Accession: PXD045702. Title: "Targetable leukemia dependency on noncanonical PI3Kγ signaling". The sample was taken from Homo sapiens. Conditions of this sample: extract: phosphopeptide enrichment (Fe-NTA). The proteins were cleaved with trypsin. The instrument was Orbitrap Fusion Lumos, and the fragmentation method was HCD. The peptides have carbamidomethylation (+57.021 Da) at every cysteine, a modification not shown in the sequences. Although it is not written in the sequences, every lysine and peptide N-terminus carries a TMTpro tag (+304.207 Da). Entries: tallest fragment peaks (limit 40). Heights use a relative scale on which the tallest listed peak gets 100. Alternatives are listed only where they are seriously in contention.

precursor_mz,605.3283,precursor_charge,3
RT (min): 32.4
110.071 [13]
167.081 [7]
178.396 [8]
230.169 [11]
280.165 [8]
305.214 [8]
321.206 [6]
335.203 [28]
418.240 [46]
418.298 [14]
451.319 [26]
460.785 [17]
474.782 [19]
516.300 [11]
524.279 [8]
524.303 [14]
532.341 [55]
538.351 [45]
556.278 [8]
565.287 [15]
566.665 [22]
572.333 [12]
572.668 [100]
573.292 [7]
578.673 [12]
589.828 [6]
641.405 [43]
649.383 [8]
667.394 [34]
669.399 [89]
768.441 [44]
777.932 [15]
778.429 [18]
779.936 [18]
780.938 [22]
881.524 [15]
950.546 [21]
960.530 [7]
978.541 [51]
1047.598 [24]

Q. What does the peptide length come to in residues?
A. The peptide is 10 residues long.

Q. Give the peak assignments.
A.
451.319,y1 +K
538.351,y2 +S
667.394,y3 +E
768.441,y4 +T
881.524,y5 +L
573.292,y7^2 +PS(ph)
418.298,b1 +L
532.341,b2 +N
669.399,b3 +H
335.203,b3^2
649.383,y3-H2O
950.546,y6-H3PO4
1047.598,y7-H3PO4
524.303,y7-H3PO4^2
418.240,b5-H3PO4^2
474.782,b6-H3PO4^2
565.287,b7-H2O^2
589.828,b8-H3PO4^2
641.405,a3
572.668,parent-H3PO4^3
110.071,Imm-H
305.214,tag ion

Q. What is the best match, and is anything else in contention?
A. LNHPS(ph)LTESK
Confidence in the match: very strong, 99%

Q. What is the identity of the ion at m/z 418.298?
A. m/z 418.298 is due to b1, that is, the first residue (L), charge 1+.